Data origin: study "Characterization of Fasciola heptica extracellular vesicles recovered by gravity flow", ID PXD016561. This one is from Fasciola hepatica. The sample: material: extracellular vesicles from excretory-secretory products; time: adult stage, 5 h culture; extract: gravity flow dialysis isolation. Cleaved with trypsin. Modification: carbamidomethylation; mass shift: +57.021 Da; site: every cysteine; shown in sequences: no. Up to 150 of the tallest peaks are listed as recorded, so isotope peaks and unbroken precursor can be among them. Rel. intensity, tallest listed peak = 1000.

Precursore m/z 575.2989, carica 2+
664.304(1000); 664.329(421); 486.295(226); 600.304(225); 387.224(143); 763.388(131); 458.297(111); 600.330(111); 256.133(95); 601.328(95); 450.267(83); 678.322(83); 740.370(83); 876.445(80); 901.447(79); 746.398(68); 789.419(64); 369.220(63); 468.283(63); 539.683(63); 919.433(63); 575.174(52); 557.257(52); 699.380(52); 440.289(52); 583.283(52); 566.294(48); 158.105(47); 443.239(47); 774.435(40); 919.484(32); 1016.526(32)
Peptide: ATTLVPASSM(ox)R, fairly confident
Modifications: oxidation on M10 | Formula: C47H84N14O17S | Theoretical neutral mass: 1148.5860 Da | Explained intensity: 52% | Precursor neutral mass: 1148.583 Da | Order not shown by the fragments: A1-T3, P6-R11
Fragment annotation: b3-H2O = 256.13, b4-H2O = 369.22, b4 = 387.22, a5 = 458.30, b5-H2O = 468.28, b5 = 486.30, parent-H2O 2+ = 566.29, y6 = 664.30, y7-CH4SO = 699.38, y7 = 763.39, y8 = 876.45